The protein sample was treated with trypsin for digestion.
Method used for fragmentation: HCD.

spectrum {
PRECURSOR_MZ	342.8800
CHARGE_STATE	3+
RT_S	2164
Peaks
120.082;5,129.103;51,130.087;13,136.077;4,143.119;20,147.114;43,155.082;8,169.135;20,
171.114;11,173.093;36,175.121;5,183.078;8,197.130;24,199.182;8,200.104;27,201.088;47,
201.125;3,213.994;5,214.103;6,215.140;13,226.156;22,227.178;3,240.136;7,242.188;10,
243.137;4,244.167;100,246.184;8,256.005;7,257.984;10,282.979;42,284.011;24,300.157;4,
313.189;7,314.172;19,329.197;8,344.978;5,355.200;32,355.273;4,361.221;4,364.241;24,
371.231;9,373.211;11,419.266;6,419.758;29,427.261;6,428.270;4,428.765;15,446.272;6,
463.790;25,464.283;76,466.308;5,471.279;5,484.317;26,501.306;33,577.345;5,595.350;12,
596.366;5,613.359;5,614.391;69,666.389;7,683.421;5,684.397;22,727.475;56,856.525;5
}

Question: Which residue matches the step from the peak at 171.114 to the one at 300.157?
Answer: The observed gap, 129.043, agrees with the residue mass of glutamine (Q) with deamidation, 129.043.

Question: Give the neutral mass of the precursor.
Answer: 1025.618 Da; that is (m/z − 1.00728) times 3.

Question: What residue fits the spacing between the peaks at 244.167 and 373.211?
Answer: For a gap of 129.044, the match is glutamate (E), with residue mass 129.043.

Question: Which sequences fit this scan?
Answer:
1) VAQ[Deamidated]ILKEPK (99%)

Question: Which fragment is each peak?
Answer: 244.167 = y2, 464.283 = y8++, 614.391 = y5, 727.475 = y6, 129.103 = y1-H2O, 201.088 = int AQ[Deamidated], 147.114 = y1, 173.093 = int AQ[Deamidated]-CO, 501.306 = y4, 355.200 = y3-H2O, 419.758 = y7-H2O++, 484.317 = int Q[Deamidated]ILK, 364.241 = y6++, 226.156 = y2-H2O, 143.119 = a2, 314.172 = int AQ[Deamidated]I, 428.765 = y7++, 130.087 = y1-NH3, 215.140 = int Q[Deamidated]I-CO, 373.211 = y3, 171.114 = b2, 242.188 = int LK, 371.231 = int LKE, 199.182 = int IL-CO, 427.261 = int AQ[Deamidated]IL, 856.525 = y7, 300.157 = b3, 243.137 = int Q[Deamidated]I, 355.273 = int ILK, 227.178 = int IL

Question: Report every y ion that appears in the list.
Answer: y1, y2, y3, y4, y5, y6, y7 and y8.